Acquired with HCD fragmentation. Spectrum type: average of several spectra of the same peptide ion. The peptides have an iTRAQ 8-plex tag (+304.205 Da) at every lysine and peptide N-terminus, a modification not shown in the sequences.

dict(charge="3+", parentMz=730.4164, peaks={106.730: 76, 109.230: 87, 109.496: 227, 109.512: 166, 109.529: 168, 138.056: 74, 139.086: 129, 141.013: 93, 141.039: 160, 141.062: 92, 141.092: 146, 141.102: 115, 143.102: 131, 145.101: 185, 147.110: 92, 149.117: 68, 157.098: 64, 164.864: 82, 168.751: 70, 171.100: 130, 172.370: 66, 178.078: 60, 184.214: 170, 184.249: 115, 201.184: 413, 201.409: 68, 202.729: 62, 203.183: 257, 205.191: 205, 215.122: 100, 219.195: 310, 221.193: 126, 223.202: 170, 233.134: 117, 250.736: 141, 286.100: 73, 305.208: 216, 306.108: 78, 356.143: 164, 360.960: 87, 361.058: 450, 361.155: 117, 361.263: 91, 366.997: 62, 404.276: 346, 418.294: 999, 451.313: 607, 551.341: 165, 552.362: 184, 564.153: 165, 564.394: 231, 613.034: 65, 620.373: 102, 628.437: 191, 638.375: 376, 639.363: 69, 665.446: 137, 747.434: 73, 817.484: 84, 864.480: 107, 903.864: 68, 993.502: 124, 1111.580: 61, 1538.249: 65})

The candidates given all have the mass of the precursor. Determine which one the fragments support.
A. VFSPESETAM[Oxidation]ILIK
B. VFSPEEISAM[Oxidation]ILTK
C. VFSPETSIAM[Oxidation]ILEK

B, sequence VFSPEEISAM[Oxidation]ILTK.

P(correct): 0.99
Peak labels: 451.313 is y1, 552.362 is y2, 665.446 is y3, 404.276 is b1, 551.341 is b2, 638.375 is b3, 864.480 is b5, 993.502 is b6, 620.373 is b3-H2O, 306.108 is internal SAM[Oxidation], 356.143 is internal PEE, 305.208 is cleaved tag